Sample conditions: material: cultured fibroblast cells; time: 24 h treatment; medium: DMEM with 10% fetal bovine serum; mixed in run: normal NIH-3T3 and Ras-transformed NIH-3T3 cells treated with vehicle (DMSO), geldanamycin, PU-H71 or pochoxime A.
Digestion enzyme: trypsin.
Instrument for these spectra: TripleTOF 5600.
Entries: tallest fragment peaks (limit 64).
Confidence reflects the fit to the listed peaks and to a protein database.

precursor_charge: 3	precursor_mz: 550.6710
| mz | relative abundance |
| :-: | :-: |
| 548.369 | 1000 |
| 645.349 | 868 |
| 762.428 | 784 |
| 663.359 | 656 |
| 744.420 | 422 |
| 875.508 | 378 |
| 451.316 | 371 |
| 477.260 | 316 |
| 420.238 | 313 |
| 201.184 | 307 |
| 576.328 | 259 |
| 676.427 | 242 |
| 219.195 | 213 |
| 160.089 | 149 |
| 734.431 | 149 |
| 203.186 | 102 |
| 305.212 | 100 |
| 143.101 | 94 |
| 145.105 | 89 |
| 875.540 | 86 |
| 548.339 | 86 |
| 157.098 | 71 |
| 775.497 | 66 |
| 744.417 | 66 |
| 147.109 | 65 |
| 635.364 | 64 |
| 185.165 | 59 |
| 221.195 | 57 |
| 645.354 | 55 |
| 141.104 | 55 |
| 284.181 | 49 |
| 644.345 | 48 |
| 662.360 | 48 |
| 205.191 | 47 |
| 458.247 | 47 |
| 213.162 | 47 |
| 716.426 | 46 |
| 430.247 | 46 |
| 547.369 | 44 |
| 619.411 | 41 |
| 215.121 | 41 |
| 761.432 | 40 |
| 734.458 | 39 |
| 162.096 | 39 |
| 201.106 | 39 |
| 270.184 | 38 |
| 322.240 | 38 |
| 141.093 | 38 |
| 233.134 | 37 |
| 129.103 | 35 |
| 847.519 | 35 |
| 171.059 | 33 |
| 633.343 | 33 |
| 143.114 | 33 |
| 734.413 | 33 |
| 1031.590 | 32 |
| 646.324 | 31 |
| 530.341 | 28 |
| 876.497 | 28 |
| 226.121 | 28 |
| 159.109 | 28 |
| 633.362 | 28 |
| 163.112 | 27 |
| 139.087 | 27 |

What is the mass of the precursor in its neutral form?
Applying (m/z − 1.00728) × 3 yields 1648.991 Da.

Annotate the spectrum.
internal-GV-28	129.103
internal-GV	157.098
whole tag	305.212
b1	420.238
y1	451.316
b2	477.260
y2	548.369
b3	576.328
y3	619.411
a4	635.364
b4-18	645.349
b4	663.359
y4	676.427
a5	734.431
b5-18	744.420
b5	762.428
y5	775.497
a6	847.519
b6	875.508

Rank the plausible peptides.
[+304.2054]-DGVSVLVGAPK[+304.2054] (confident)

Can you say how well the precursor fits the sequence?
Theoretical m/z 550.6731; mass error -3.7 ppm.

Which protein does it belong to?
Integrin alpha-5 (Itga5, P11688), residues 75 to 85.

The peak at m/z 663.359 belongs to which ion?
The ion b4 accounts for m/z 663.359: the first 4 residues (DGVS), charge 1+.